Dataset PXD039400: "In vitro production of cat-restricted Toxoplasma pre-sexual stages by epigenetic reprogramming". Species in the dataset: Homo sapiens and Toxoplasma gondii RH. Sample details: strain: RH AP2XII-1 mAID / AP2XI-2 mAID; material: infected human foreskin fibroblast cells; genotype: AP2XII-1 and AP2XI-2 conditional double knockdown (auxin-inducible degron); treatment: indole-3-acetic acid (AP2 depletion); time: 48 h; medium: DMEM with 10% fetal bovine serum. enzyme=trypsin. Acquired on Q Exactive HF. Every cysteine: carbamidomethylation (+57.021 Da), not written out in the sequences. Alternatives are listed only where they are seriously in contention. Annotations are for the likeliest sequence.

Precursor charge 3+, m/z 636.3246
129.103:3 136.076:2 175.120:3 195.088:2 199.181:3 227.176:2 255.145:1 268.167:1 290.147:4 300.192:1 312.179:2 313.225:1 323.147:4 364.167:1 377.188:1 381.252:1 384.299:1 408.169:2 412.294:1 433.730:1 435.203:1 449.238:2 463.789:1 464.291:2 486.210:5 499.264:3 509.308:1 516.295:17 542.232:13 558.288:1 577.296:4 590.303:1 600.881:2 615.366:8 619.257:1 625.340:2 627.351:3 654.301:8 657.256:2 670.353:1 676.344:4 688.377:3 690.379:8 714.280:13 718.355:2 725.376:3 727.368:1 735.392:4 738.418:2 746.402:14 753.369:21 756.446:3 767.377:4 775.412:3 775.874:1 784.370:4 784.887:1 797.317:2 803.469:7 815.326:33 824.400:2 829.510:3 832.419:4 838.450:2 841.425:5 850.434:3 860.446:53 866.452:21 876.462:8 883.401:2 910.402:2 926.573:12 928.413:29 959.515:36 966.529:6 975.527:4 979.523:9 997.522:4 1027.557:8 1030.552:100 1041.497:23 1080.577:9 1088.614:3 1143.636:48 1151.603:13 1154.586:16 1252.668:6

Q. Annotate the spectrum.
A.
immonium Y	136.076
y1	175.120
b2	195.088
PAV internal	268.167
y2	290.147
b3	323.147
b7 2+	377.188
PAVL internal	381.252
y7 2+	408.169
b8 2+	433.730
b4	486.210
y4	542.232
b6	654.301
y5	657.256
y6	714.280
a7	725.376
b7	753.369
y7-H2O	797.317
y7	815.326
b8	866.452
y8-H2O	910.402
y8	928.413
y9	1041.497
y10	1154.586

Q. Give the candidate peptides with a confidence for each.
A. GHQYPAVLLLTGDHDDR - strong, 90%
Probable co-eluting peptide: KLAVNMVPFPR (2+, m/z 636.37): b3 313.225, b4 412.294, y4 516.295, y5 615.366, y6 746.402, b7 756.446, y7 860.446, y8 959.515, y9 1030.552, y10 1143.636